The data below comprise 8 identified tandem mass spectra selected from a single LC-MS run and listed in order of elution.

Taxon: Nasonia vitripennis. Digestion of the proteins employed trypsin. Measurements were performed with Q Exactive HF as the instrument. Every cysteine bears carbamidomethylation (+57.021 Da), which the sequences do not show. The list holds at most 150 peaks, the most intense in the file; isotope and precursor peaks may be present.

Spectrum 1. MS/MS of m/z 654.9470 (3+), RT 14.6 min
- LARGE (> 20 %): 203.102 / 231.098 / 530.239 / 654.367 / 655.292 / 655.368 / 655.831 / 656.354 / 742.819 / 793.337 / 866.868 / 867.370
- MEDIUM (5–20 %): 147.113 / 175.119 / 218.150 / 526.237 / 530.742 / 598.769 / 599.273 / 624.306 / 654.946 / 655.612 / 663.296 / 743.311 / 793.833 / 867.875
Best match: TEFTCQHGPNECRGNR
Certainty: probable
Precursor error: -1.5 ppm
Intensity explained: 51%
Bonds covered: 6 of 15
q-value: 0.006
Protein's organism: Nasonia vitripennis
Measured neutral mass: 1961.819 Da
Order not shown by the fragments: T1-E2, C5-Q6, G8-N15
Fragment assignments:
ion	m/z
y1	175.119
a2	203.102
b2	231.098
y9²⁺	530.239
y9²⁺+i	530.742
y10²⁺	598.769
y10²⁺+i	599.273
prec³⁺	654.946
y12²⁺	742.819
y13²⁺	793.337
y13²⁺+i	793.833
y14²⁺	866.868
y14²⁺+i	867.370
y14²⁺+2i	867.875

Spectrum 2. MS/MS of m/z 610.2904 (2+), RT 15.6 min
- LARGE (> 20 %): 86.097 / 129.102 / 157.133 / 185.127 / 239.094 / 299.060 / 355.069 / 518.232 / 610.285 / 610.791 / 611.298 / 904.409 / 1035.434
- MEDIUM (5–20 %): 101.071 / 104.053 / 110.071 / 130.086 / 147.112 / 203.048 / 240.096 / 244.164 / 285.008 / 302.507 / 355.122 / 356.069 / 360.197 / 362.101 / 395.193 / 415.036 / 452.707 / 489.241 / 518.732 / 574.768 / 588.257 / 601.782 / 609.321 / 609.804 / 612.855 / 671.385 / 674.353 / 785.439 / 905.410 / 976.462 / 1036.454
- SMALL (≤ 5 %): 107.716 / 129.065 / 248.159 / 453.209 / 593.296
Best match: ALMDDGKEQGR
Certainty: confident
Precursor error: -0.0 ppm
Intensity explained: 52%
Bonds covered: 7 of 10
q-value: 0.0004
Protein's organism: Nasonia vitripennis
Measured neutral mass: 1218.566 Da
Order not shown by the fragments: G6-K7, Q9-R11
Fragment assignments:
ion	m/z
Imm-L/I	86.097
Imm-Q	101.071
Imm-M	104.053
a2	157.133
b2	185.127
y3	360.197
int. MDD	362.101
y7²⁺	395.193
y8²⁺	452.707
y8²⁺+i	453.209
y4	489.241
y9²⁺	518.232
y9²⁺+i	518.732
y10²⁺	574.768
prec²⁺	610.285
prec²⁺+i	610.791
prec²⁺+2i	611.298
y6	674.353
y8	904.409
y8+i	905.410
y9	1035.434

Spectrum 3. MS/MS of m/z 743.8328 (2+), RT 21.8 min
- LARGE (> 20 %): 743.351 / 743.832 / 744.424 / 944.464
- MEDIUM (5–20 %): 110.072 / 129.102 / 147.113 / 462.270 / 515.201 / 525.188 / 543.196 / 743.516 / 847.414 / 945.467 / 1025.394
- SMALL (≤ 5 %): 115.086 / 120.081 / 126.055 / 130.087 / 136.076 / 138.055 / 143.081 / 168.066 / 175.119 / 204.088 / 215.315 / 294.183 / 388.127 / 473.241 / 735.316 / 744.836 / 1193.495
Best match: CGTSHPPGACPAFK
Certainty: probable
Precursor error: +1.2 ppm
Intensity explained: 48%
Bonds covered: 5 of 13
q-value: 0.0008
Protein's organism: Nasonia vitripennis
Measured neutral mass: 1485.651 Da
Order not shown by the fragments: C1-H5, P7-C10, P11-A12
Fragment assignments:
ion	m/z
Imm-H	110.072
Imm-F	120.081
y1-H2O	129.102
y1-NH3	130.087
y1	147.113
y2	294.183
b4-H2O	388.127
y4	462.270
a5	515.201
b5-H2O	525.188
b5	543.196
prec-NH3²⁺	735.316
prec²⁺	743.832
y8	847.414
y9	944.464
y9+i	945.467
b10	1025.394
b12	1193.495

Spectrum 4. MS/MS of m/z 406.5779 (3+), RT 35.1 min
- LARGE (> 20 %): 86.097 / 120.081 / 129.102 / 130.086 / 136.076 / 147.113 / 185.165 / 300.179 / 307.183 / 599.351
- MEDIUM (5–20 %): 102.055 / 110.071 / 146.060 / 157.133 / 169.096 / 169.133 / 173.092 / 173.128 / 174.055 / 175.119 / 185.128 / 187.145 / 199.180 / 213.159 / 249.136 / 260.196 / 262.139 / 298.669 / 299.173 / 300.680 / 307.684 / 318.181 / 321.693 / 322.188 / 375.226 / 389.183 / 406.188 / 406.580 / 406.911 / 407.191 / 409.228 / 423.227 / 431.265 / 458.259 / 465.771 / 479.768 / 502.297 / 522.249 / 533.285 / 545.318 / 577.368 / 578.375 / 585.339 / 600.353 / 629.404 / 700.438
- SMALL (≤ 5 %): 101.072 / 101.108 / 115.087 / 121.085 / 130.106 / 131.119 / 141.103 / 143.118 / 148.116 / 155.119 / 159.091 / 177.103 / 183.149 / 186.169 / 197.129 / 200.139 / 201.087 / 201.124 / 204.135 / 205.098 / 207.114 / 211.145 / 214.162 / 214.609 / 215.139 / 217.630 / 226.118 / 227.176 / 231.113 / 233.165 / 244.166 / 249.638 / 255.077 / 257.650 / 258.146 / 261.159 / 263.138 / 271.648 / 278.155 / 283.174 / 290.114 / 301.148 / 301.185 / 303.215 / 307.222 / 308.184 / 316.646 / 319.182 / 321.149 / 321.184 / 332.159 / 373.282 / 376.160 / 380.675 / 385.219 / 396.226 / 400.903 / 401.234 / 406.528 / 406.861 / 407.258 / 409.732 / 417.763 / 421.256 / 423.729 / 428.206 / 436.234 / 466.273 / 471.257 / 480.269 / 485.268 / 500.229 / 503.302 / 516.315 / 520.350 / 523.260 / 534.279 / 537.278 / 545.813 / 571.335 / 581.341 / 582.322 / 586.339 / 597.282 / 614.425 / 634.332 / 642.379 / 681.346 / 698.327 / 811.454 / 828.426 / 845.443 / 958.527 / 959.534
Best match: KRCPVGFLLK
Certainty: confident
Precursor error: +0.4 ppm
Intensity explained: 37%
Bonds covered: 7 of 9
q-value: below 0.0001
Measured neutral mass: 1216.712 Da
Order not shown by the fragments: R2-P4
Fragment assignments:
ion	m/z
Imm-L/I	86.097
a1	101.108
Imm-F	120.081
Imm-F+i	121.085
y1-H2O	129.102
y1-NH3	130.086
y1-H2O+i	130.106
y1	147.113
y1+i	148.116
y3²⁺	187.145
b3-NH3²⁺	214.609
y2	260.196
b4-NH3²⁺	263.138
b4²⁺	271.648
int. GFL	318.181
int. GFL+i	319.182
b5²⁺	321.184
y3	373.282
prec-NH3³⁺	400.903
prec-NH3³⁺+i	401.234
prec³⁺	406.580
prec³⁺+i	406.911
b7²⁺	423.227
b7²⁺+i	423.729
b3-NH3	428.206
int. GFLL	431.265
b8-NH3²⁺	471.257
b8²⁺	479.768
b8²⁺+i	480.269
y4	520.350
y9²⁺	545.318
y5	577.368
y5+i	578.375
b6-NH3	681.346
b7-NH3	828.426
b7	845.443
b8	958.527
b8+i	959.534

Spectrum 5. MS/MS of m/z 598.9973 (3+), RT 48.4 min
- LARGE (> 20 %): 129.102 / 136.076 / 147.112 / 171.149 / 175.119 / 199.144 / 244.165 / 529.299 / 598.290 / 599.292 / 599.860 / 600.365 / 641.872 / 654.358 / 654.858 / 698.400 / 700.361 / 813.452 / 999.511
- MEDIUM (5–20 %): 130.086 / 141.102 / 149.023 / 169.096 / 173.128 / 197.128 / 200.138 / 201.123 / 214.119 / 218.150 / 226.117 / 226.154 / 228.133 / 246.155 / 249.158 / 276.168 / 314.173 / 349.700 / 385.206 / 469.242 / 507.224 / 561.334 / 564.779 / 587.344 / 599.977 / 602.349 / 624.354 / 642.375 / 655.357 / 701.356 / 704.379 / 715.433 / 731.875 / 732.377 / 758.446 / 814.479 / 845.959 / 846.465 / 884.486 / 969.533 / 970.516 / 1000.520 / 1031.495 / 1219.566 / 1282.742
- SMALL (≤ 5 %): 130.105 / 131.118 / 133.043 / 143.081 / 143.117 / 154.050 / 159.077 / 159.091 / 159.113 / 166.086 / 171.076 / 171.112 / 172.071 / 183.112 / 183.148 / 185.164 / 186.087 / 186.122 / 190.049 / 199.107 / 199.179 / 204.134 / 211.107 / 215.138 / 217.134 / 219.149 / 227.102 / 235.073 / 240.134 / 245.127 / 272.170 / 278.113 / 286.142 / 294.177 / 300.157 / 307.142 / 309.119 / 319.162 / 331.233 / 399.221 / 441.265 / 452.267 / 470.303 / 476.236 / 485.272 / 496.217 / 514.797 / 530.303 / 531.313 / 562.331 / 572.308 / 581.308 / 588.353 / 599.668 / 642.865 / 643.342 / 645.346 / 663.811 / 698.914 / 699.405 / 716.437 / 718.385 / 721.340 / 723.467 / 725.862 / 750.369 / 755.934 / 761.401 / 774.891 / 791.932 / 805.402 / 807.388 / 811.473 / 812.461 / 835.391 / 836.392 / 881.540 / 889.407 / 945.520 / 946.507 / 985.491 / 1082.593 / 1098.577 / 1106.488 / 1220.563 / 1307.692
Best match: NGNNLPENKVIAAELAK
Certainty: probable
Precursor error: +3.6 ppm
Intensity explained: 18%
Bonds covered: 8 of 16
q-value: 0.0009
Protein's organism: Nasonia vitripennis
Measured neutral mass: 1793.970 Da
Order not shown by the fragments: N1-G2, N3-L5, P6-V10, A13-E14
Fragment assignments:
ion	m/z
y1-H2O	129.102
y1-NH3	130.086
y1-H2O+i	130.105
y1	147.112
b2	172.071
y2-H2O	200.138
y2-NH3	201.123
y2	218.150
y3	331.233
b5-NH3	496.217
y5	531.313
y6	602.349
y12²⁺	641.872
y12²⁺+i	642.375
y7	715.433
y7+i	716.437
y15²⁺	812.461
y12	1282.742

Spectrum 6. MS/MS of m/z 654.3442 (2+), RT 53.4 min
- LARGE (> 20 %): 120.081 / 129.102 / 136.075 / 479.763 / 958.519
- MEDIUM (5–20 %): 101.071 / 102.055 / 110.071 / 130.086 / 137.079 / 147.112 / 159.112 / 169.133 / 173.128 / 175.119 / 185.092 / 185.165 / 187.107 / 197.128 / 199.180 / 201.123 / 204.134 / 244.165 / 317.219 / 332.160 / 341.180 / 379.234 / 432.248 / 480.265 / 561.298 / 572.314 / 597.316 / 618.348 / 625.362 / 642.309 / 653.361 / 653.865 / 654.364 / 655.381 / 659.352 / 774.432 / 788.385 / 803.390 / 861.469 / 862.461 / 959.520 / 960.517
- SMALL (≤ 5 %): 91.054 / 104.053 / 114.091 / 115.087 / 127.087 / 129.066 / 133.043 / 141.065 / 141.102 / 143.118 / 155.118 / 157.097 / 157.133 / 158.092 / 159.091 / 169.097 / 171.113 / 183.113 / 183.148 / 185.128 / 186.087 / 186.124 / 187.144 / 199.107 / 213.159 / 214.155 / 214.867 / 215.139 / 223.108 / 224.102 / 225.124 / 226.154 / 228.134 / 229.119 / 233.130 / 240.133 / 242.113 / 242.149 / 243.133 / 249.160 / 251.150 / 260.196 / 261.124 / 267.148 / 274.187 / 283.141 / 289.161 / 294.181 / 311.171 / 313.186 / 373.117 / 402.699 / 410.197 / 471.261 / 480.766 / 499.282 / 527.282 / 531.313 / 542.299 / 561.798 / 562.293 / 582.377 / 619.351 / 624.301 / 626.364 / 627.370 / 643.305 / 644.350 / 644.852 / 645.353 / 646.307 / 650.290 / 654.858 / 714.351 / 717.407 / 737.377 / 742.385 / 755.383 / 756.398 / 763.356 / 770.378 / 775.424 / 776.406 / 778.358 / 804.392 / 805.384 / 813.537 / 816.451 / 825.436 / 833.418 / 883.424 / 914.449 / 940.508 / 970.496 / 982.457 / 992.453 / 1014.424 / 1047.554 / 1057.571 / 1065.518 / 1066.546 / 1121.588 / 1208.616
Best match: VSYPSGVSVDIGK
Certainty: confident
Precursor error: -2.3 ppm
Intensity explained: 54%
Bonds covered: 12 of 12
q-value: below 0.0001
Protein's organism: Nasonia vitripennis
Measured neutral mass: 1306.674 Da
Order not shown by the fragments: none
Fragment assignments:
ion	m/z
y1-H2O	129.102
y1-NH3	130.086
Imm-Y	136.075
Imm-Y+i	137.079
int. IG-CO	143.118
y1	147.112
int. GV	157.097
a2	159.112
b2-H2O	169.097
int. IG	171.113
int. PS	185.092
y2-H2O	186.124
b2	187.107
int. DI-CO	201.123
y2	204.134
int. PSG-H2O	224.102
int. DI	229.119
int. YP-CO	233.130
int. PSG	242.113
int. YP	261.124
y3	317.219
b3-H2O	332.160
int. PSGV	341.180
y4	432.248
y10²⁺	479.763
y10²⁺+i	480.265
y10²⁺+2i	480.766
int. PSGVSV	527.282
y5	531.313
y11²⁺	561.298
y11²⁺+i	561.798
y6	618.348
y6+i	619.351
y7	717.407
y8	774.432
y9	861.469
y10-H2O	940.508
y10	958.519
y10+i	959.520
y10+2i	960.517
y11	1121.588
y12	1208.616

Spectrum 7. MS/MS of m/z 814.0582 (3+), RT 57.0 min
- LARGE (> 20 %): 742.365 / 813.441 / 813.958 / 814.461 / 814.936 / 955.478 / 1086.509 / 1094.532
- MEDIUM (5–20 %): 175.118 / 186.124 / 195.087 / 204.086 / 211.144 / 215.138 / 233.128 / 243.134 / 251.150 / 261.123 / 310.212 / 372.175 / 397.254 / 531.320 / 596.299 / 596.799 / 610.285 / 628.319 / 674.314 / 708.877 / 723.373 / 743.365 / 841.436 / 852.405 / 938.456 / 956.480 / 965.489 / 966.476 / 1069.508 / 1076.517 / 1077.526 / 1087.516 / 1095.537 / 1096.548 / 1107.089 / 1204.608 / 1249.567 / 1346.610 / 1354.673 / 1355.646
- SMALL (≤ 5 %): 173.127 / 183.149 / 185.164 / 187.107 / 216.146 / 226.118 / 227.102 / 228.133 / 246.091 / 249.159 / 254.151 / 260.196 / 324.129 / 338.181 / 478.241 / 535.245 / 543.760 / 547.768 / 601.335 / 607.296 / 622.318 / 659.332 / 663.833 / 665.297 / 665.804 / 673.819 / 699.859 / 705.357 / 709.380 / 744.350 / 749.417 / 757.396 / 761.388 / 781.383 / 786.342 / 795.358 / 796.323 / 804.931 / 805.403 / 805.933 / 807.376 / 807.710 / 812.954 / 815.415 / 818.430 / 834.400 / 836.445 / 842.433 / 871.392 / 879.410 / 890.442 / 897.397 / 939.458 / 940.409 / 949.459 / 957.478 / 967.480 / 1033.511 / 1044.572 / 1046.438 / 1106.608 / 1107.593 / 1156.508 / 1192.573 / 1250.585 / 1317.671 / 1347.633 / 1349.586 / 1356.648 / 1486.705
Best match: LEEIHTLEEPYMNVNCAHLK
Certainty: confident
Precursor error: -1.4 ppm
Intensity explained: 41%
Bonds covered: 15 of 19
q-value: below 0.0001
Protein's organism: Nasonia vitripennis
Measured neutral mass: 2439.153 Da
Order not shown by the fragments: L1-E2, I4-H5, C16-A17, L19-K20
Fragment assignments:
ion	m/z
a2	215.138
int. EP	227.102
int. PY-CO	233.128
b2	243.134
int. MN	246.091
int. IH	251.150
y2	260.196
int. PY	261.123
b3	372.175
y3	397.254
y8²⁺	478.241
y9-NH3²⁺	535.245
y9²⁺	543.760
b9²⁺	547.768
b10²⁺	596.299
b10²⁺+i	596.799
b5	622.318
y5	628.319
y11-NH3²⁺	665.297
y11-NH3²⁺+i	665.804
y11²⁺	673.819
b6-H2O	705.357
b6	723.373
y6	742.365
y6+i	743.365
b7-H2O	818.430
b7	836.445
y7	841.436
y7+i	842.433
y8-NH3	938.456
y8-NH3+i	939.458
y8	955.478
y8+i	956.480
y8+2i	957.478
b8	965.489
y9-NH3	1069.508
b9-H2O	1076.517
b9-H2O+i	1077.526
y9	1086.509
y9+i	1087.516
b9	1094.532
b9+i	1095.537
b9+2i	1096.548
y10	1249.567
y11	1346.610
b11	1354.673

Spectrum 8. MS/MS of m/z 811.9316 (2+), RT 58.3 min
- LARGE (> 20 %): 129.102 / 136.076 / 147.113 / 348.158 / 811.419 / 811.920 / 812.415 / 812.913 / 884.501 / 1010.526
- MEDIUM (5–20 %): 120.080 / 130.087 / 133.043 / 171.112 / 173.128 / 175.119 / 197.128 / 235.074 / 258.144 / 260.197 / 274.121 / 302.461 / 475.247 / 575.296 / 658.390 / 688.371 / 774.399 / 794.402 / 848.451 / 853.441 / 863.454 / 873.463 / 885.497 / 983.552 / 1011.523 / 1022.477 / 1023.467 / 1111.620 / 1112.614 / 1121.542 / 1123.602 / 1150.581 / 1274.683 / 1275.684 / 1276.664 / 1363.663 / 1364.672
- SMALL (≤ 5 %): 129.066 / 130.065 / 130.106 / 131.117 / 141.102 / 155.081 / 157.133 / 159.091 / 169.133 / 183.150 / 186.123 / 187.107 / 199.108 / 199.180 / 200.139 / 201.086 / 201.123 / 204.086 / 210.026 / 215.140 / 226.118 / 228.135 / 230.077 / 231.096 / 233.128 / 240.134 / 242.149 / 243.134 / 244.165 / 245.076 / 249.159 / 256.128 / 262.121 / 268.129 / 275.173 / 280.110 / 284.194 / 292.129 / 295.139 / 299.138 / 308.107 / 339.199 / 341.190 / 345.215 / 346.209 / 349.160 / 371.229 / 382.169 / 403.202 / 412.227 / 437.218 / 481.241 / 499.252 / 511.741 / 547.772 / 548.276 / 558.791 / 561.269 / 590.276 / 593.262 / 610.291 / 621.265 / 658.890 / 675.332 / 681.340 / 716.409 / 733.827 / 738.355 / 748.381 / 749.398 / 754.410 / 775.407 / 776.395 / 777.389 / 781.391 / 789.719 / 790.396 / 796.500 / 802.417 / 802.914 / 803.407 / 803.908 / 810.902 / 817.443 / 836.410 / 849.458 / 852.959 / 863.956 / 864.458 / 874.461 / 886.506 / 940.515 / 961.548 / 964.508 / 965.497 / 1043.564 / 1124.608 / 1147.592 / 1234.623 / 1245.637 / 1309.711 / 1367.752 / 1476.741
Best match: RLAYCTAADVIELK
Certainty: probable
Precursor error: -0.7 ppm
Intensity explained: 17%
Bonds covered: 7 of 13
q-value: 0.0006
Protein's organism: Nasonia vitripennis
Measured neutral mass: 1621.849 Da
Order not shown by the fragments: R1-A7
Fragment assignments:
ion	m/z
y1-H2O	129.102
y1-NH3	130.087
y1-H2O+i	130.106
Imm-C(cam)	133.043
Imm-Y	136.076
y1	147.113
y2	260.197
y3-H2O	371.229
b9²⁺	511.741
b10²⁺	561.269
y6	716.409
prec-NH3²⁺	803.407
prec-NH3²⁺+i	803.908
b7	836.410
b9	1022.477
b10	1121.542
b11	1234.623
b12	1363.663
b12+i	1364.672
b13	1476.741
Likely co-fragmented peptide: GGPTSVIHVLADEAQK [z=2] - y2 275.173, y3 346.209, y4 475.247, b6 499.252, y5 590.276, b8 749.398, y7 774.399, y8 873.463, b10 961.548, y9 1010.526, y10 1123.602, y12 1309.711